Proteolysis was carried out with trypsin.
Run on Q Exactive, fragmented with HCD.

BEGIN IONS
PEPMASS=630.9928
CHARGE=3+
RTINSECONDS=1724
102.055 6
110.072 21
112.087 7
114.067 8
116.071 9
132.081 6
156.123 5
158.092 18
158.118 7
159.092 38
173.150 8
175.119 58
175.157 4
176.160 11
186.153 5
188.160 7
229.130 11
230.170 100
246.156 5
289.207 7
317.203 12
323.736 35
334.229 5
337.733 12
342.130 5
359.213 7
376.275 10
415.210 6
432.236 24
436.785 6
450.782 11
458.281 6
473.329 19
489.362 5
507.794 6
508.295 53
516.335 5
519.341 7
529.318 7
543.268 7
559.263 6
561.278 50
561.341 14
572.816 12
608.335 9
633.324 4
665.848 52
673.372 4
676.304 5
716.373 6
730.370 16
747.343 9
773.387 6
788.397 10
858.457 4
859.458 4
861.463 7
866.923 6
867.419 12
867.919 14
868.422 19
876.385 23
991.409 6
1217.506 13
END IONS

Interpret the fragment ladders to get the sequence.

Precursor at m/z 630.9928 and 3+, hence neutral mass 1889.957 Da.

For the y series, read from the C-terminus and start from water plus a proton (19.018):
y1 175.119: +156.101 = R
y2 246.156: +71.037 = A
y3 432.236: +186.080 = W
y4 561.278: +129.042 = E
y5 676.304: +115.026 = D
y6 747.343: +71.039 = A
y7 876.385: +129.042 = E
y8 991.409: +115.024 = D
y10 1217.506: +226.097 = tentatively E + P, order unknown
What is left from the last y ion to MH+: 673.46 = tentatively K(+229.16) + S, after taking off the terminal +229.16, order unknown

That gives <gap 673.46><gap 226.097>DEADEWAR; these steps do not settle the rest.

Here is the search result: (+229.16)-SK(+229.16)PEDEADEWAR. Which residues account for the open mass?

673.46 Da is (+229.16)-SK(+229.16), whose residues add up to 673.453.
226.097 Da is PE, whose residues add up to 226.095.
Its calculated mass is 1889.953 Da, and the precursor gives 1889.957.

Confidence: 99%
What each peak is: 102.06 [Imm-E]; 112.09 [Imm-R-NH3]; 158.09 [y1-NH3]; 159.09 [Imm-W]; 175.12 [y1]; 229.13 [y2-NH3]; 230.17 [cleaved tag]; 246.16 [y2]; 289.21 [a1]; 317.20 [b1]; 337.73 [b2^2+]; 342.13 [PED internal]; 415.21 [y3-NH3]; 432.24 [y3]; 450.78 [b4^2+]; 508.30 [b5^2+]; 543.27 [y4-H2O]; 561.28 [y4]; 572.82 [b6^2+]; 608.34 [b7^2+]; 665.85 [b8^2+]; 676.30 [y5]; 730.37 [b9^2+]; 747.34 [y6]; 876.39 [y7]; 991.41 [y8]; 1217.51 [y10]